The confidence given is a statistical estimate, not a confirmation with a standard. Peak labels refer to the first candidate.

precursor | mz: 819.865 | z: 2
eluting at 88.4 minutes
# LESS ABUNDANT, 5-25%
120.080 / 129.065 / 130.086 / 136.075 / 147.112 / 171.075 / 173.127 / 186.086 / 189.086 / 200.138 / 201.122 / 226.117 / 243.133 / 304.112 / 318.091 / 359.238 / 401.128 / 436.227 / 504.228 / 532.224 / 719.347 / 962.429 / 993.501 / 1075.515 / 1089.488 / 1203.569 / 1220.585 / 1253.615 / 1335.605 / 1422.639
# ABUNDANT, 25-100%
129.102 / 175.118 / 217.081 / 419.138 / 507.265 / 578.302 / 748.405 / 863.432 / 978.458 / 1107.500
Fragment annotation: [(1107.500, "y10"), (217.081, "b2"), (978.458, "y9"), (748.405, "y7"), (419.138, "b4"), (578.302, "y5"), (863.432, "y8"), (175.118, "y1"), (507.265, "y4"), (401.128, "b4-H2O"), (120.080, "imm. F"), (1220.585, "y11"), (189.086, "a2"), (504.228, "a5"), (1089.488, "y10-H2O"), (186.086, "AN internal"), (436.227, "y3"), (304.112, "b3"), (532.224, "b5"), (243.133, "IE internal"), (318.091, "DSD internal"), (1422.639, "y13"), (1335.605, "y12")]
Peptide: TDSDIEDDGLAANFR [99%]
Formula: C67H103N19O29
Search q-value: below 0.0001
Source protein: acetyl-CoA carboxylase (ACACA, A0A671UZ66)
Taxon: Sparus aurata

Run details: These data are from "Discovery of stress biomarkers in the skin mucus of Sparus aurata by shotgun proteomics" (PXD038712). Sample species: Sparus aurata. Conditions of this sample: material: skin mucus; treatment: hypoxia. The peptides come from proteins digested with trypsin. The mass spectrometer was Q Exactive.